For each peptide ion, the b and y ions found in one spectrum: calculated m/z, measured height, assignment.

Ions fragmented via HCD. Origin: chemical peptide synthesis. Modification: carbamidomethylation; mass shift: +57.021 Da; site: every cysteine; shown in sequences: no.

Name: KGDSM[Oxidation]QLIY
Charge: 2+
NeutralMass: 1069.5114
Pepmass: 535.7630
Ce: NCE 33
mz: [182.081,268.113,295.165,301.151,332.142,388.183,388.684,535.218,663.277,776.361,889.445]
intensity: [62,6,13,3,31,2,6,21,100,79,26]
label: ["y1","b5(2+)","y2","b3","b6(2+)","b4","b7(2+)","b5","b6","b7","b8"]

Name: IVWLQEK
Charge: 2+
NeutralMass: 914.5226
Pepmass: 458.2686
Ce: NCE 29
mz: [147.113,213.160,276.155,352.192,399.239,404.214,517.298,703.377,802.446]
intensity: [2,20,6,2,2,16,25,100,21]
label: ["y1","b2","y2","y5(2+)","b3","y3","y4","y5","y6"]

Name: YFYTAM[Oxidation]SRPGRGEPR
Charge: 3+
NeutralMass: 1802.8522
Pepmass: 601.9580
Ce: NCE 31
mz: [175.119,272.172,311.139,384.709,458.236,462.760,474.202,506.276,579.793,615.312,665.836,747.368,766.851,768.411,820.902]
intensity: [11,100,27,8,3,2,3,3,3,5,13,31,54,2,8]
label: ["y1","y2","b2","y7(2+)","y4","y8(2+)","b3","y9(2+)","y10(2+)","y11(2+)","y12(2+)","y13(2+)","b13(2+)","y7","y14(2+)"]

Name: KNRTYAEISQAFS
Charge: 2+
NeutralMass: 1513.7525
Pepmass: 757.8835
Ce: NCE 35
mz: [106.050,253.118,432.222,488.764,532.280,596.309,631.828,705.362,734.394,863.437,976.521,1063.553,1191.612,1262.649]
intensity: [14,48,34,30,20,28,18,14,18,100,32,20,16,22]
label: ["y1","y2","b7(2+)","b8(2+)","b9(2+)","b10(2+)","b11(2+)","b12(2+)","b6","b7","b8","b9","b10","b11"]

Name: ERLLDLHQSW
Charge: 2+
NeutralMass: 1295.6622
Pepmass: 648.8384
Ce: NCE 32
mz: [205.097,286.151,292.129,399.235,420.188,439.248,503.277,512.319,546.793,557.247,584.317,627.346,670.331,740.430,785.358,877.489,898.442,1005.548,1011.526,1092.580]
intensity: [17,4,14,1,8,47,73,6,38,8,3,100,9,71,2,73,1,7,2,1]
label: ["y1","b2","y2","b3","y3","b7(2+)","b8(2+)","b4","b9(2+)","y4","y9(2+)","b5","y5","b6","y6","b7","y7","b8","y8","b9"]

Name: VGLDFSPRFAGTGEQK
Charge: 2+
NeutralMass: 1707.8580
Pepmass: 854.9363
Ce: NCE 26
mz: [275.171,619.309,662.836,776.891,805.402,837.410,1090.568,1434.701]
intensity: [40,20,100,20,40,20,40,60]
label: ["y2","b6","y12(2+)","y14(2+)","y15(2+)","y8","b10","b14"]